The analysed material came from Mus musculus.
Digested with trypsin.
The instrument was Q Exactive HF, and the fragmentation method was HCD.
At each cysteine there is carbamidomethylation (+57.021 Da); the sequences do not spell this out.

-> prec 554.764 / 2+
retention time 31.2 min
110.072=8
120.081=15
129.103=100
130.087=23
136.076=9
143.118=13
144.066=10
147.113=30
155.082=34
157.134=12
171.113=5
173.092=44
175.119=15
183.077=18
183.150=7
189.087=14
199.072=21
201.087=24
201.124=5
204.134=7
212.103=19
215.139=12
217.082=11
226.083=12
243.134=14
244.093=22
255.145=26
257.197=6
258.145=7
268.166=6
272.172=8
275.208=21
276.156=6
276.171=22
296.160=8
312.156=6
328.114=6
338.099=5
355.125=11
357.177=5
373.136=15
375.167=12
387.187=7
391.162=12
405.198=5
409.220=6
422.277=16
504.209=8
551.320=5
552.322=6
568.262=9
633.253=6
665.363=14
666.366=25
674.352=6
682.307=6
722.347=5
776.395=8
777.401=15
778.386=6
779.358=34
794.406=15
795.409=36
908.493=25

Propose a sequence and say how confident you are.
DTLPNYEEK, 0.99

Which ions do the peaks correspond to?
m/z 129.103: y1-H2O
m/z 779.358: y6
m/z 147.113: y1
m/z 130.087: y1-NH3
m/z 199.072: b2-H2O
m/z 189.087: a2
m/z 217.082: b2
m/z 136.076: Y immonium
m/z 568.262: y4
m/z 387.187: y3-H2O
m/z 258.145: y2-H2O
m/z 682.307: y5
m/z 312.156: b3-H2O
m/z 276.156: y2
m/z 405.198: y3